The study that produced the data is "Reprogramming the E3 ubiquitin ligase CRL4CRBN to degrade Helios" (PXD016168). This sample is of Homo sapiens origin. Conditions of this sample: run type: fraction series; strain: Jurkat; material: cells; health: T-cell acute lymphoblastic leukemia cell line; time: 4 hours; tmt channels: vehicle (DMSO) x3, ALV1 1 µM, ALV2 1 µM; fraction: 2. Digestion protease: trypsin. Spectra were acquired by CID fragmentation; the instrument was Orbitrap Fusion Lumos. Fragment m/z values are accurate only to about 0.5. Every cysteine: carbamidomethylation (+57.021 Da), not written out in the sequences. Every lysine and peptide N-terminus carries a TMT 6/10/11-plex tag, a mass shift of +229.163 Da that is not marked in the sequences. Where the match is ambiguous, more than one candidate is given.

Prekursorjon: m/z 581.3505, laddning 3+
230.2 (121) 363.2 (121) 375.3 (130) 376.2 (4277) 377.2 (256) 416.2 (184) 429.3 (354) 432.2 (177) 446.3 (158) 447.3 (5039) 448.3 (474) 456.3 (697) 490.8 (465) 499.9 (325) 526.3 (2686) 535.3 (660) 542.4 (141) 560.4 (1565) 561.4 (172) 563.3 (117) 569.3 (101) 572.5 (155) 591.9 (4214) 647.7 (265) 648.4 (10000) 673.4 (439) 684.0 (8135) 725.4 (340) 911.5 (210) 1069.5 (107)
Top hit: AAGPQAWSALLAK - firm
Modified residues: only the fixed ones; Precursor error: +0.2 ppm; Explained intensity: 95%; Source protein: Isoform 2 of Diacylglycerol kinase zeta (DGKZ, Q13574-1); Residues: 232-244; Protein's organism: Homo sapiens; Measured neutral mass: 1741.030 Da; Order taken from the database: A1-P4, Q5-A6
Labelled peaks: 648.4 -> b11++, 684.0 -> b12++, 447.3 -> y2, 376.2 -> y1, 591.9 -> b10++, 526.3 -> b4, 560.4 -> y3, 456.3 -> b7++, 535.3 -> b9++, 448.3 -> y2 13C, 490.8 -> b8-H2O++, 673.4 -> y4, 725.4 -> b6, 499.9 -> b8++, 377.2 -> y1 13C, 911.5 -> b7, 561.4 -> y3 13C, 1069.5 -> b9